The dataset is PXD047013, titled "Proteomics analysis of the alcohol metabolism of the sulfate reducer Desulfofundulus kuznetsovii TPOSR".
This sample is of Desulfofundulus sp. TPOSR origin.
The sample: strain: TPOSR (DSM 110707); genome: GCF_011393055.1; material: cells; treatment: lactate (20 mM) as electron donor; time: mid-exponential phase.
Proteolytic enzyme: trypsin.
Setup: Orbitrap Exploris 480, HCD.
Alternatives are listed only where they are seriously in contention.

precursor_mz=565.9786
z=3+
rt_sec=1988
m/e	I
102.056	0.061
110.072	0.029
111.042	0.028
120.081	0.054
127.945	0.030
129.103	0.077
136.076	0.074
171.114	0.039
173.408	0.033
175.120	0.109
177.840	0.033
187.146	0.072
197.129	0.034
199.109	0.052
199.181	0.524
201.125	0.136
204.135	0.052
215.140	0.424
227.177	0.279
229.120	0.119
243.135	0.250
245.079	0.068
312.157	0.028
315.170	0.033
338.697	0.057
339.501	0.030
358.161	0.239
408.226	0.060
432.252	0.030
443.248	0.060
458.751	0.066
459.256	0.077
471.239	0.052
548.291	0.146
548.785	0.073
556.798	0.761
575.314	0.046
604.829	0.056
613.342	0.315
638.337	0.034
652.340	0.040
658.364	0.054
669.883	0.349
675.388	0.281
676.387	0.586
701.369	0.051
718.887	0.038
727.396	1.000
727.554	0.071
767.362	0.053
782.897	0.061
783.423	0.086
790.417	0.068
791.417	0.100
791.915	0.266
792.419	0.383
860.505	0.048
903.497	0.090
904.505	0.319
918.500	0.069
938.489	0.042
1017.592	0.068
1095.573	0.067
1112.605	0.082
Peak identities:
mz,ion
175.120,y1 +R
638.337,y5
1112.605,y9
556.798,y9^2+
613.342,y10^2+ +L
669.883,y11^2+ +I
727.396,y12^2+ +D
791.915,y13^2+ +E
243.135,b2 +LE
358.161,b3 +D
471.239,b4 +I
1095.573,y9-17
548.291,y9-17^2+
604.829,y10-17^2+
718.887,y12-17^2+
215.140,a2
443.248,a4
171.114,int. PT-28
199.109,int. PT
201.125,int. LS
229.120,int. DI
245.079,int. ED
102.056,immonium E
136.076,immonium Y
792.419,y13^2+ isotope
Ranking:
  LEDILPTYLSYGRR [99%]
Modified residues: none
Chemical formula: C77H122N20O23
Calculated monoisotopic mass: 1694.8992 Da
Precursor mass error: +8.7 ppm
Cleavages seen: 7 of 13
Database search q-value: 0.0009
Protein match: Adenylosuccinate synthetase (purA, A0A1M6D4E7)
Neutral mass: 1694.914 Da
Stretches of unproven order: P6-L9, S10-R13
Likely co-fragmented peptide: IIIDPGIGFGK, charge 2, m/z 565.34; its peaks: y2 204.135, b2 227.177, y4 408.226, y7 675.388, y8 790.417, y9 903.497